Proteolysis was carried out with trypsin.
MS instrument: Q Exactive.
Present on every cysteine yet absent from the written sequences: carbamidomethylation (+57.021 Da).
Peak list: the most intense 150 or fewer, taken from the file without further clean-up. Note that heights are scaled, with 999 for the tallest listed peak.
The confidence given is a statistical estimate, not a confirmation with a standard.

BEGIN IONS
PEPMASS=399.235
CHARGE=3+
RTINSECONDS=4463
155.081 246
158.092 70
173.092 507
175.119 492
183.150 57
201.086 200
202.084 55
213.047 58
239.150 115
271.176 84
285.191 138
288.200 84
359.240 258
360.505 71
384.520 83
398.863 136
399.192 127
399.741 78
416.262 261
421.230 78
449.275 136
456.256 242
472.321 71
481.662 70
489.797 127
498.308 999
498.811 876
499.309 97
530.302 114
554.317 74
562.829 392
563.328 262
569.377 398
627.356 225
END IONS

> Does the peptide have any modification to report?
Negative.

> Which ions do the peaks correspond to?
158.092 is y1-NH3 | 173.092 is a2 | 175.119 is y1 | 201.086 is b2 | 271.176 is y2-NH3 | 288.200 is y2 | 359.240 is y3 | 416.262 is y4 | 456.256 is b4 | 489.797 is y9-NH3²⁺ | 498.308 is y9²⁺ | 498.811 is y9²⁺+i | 499.309 is y9²⁺+2i | 530.302 is y5 | 554.317 is y10-NH3²⁺ | 562.829 is y10²⁺ | 563.328 is y10²⁺+i | 627.356 is y6

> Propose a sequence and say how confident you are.
1. AEVRLPNGALR | 99%

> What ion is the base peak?
The ion y9²⁺ accounts for m/z 498.308: the last 9 residues (VRLPNGALR), charge 2+.